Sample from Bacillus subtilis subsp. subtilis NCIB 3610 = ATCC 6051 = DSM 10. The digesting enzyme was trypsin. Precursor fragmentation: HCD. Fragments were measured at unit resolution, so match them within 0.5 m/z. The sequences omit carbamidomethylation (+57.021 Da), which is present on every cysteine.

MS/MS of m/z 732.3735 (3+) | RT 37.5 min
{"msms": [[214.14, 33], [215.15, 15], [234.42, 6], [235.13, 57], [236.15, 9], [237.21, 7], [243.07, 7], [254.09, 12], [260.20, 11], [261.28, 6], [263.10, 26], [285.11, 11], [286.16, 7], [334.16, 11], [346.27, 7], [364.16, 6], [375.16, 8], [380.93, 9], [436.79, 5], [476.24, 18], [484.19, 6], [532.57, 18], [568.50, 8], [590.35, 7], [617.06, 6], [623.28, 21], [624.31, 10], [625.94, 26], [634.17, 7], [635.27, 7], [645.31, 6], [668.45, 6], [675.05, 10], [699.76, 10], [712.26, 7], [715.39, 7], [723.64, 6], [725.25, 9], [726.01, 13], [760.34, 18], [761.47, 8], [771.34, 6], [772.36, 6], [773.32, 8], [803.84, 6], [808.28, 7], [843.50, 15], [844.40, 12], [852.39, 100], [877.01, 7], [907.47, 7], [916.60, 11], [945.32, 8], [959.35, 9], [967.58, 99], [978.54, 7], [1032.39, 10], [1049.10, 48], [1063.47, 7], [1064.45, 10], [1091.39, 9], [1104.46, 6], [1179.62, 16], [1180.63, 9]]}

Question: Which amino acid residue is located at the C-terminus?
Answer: Arginine, symbol R.

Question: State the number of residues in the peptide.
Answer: 18 residues long.

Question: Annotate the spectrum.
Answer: y3+ 375.16, y4+ 476.24, y5+ 623.28, y6+ 760.34, y6++ 380.93, y12++ 725.25, y13++ 803.84, y14++ 852.39, y15++ 916.60, b2+ 263.10, b3+ 364.16, b5+ 590.35, b7+ 843.50, y15-H2O++ 907.47, a2+ 235.13, y5+ M+1 624.31, y6+ M+1 761.47

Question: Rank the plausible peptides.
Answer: VYTEPRPPYGFQHFTVTR [98%]

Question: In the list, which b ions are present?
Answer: b2, b3, b5 and b7.

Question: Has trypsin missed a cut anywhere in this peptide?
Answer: No missed sites.